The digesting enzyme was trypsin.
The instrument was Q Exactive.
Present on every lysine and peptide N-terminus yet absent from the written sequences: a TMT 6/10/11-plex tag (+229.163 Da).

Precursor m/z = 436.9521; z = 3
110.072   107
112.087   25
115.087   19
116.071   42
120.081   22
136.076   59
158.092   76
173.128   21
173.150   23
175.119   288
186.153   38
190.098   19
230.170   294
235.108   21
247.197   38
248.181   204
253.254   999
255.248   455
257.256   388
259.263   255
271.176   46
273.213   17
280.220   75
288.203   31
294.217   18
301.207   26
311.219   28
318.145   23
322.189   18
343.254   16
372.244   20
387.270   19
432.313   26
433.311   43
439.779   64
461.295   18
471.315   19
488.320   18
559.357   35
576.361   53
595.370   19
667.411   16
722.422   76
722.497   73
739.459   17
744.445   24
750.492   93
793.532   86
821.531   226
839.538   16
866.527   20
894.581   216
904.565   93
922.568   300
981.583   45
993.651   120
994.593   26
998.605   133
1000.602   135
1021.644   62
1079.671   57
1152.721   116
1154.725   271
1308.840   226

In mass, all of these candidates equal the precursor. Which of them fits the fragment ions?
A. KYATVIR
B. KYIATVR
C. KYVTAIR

Selected: A, KYATVIR.

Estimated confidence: 0.99
Annotated peaks: 112.087 is Imm-R-NH3 | 136.076 is Imm-Y | 158.092 is y1-NH3 | 175.119 is y1 | 230.170 is whole tag | 271.176 is y2-NH3 | 288.203 is y2 | 294.217 is b1 2+ | 387.270 is y3 | 488.320 is y4 | 559.357 is y5 | 722.422 is y6 | 722.497 is a2 | 750.492 is b2 | 793.532 is a3 | 821.531 is b3 | 894.581 is a4 | 904.565 is b4-H2O | 922.568 is b4 | 993.651 is a5 | 1021.644 is b5 | 1308.840 is parent